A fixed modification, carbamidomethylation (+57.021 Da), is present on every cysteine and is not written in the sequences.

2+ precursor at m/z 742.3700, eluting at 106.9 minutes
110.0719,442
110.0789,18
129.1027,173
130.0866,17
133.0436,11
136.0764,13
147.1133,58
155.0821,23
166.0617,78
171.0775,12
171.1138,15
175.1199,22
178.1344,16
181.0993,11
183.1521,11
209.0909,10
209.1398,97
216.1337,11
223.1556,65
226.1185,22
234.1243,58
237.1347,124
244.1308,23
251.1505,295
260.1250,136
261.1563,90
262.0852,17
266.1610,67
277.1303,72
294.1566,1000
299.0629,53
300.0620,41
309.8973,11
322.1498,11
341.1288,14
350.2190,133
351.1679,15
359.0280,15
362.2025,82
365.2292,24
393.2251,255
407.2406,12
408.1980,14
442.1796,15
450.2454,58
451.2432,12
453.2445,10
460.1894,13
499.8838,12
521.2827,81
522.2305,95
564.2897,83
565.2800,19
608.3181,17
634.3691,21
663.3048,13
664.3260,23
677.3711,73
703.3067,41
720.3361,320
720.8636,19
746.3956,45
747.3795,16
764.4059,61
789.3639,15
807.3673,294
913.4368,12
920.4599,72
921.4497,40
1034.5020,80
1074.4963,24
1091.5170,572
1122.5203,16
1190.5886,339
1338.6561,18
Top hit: (carb)-LHVGNISPTCTNK (0.99)
Modifications: carbamylation on the N-terminus
Elemental formula: C61H102N20O21S
Monoisotopic mass: 1482.7249 Da
Error: +0.4 ppm
Intensity explained: 76%
Bonds covered: 11 of 12
Organism: Homo sapiens
Order not fixed by the main ion series: P8-T9
Fragment annotation:
Imm-H	110.0719
a(1)+	129.1027
y(1)-NH3+	130.0866
Imm-C(cam)	133.0436
y(1)+	147.1133
internal-HV-CO	209.1398
internal-HV	237.1347
y(2)-NH3+	244.1308
y(2)+	261.1563
internal-TC	262.0852
a(2)+	266.1610
b(2)+	294.1566
y(3)+	362.2025
a(3)+	365.2292
b(3)+	393.2251
internal-HVGN	408.1980
b(4)+	450.2454
internal-PTCT	460.1894
y(4)+	522.2305
b(5)+	564.2897
y(12)++	664.3260
b(6)+	677.3711
y(6)-NH3+	703.3067
y(6)+	720.3361
b(7)-H2O+	746.3956
b(7)-NH3+	747.3795
b(7)+	764.4059
y(7)-H2O+	789.3639
y(7)+	807.3673
y(8)+	920.4599
y(9)+	1034.5020
y(10)-NH3+	1074.4963
y(10)+	1091.5170
y(11)+	1190.5886

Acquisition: The biological source of the sample is Homo sapiens. Experimental condition: strain: HEK293T; material: cells; method: Q Exactive, data-dependent MS/MS. Peptides were generated by digestion with trypsin. Fragmentation technique: HCD.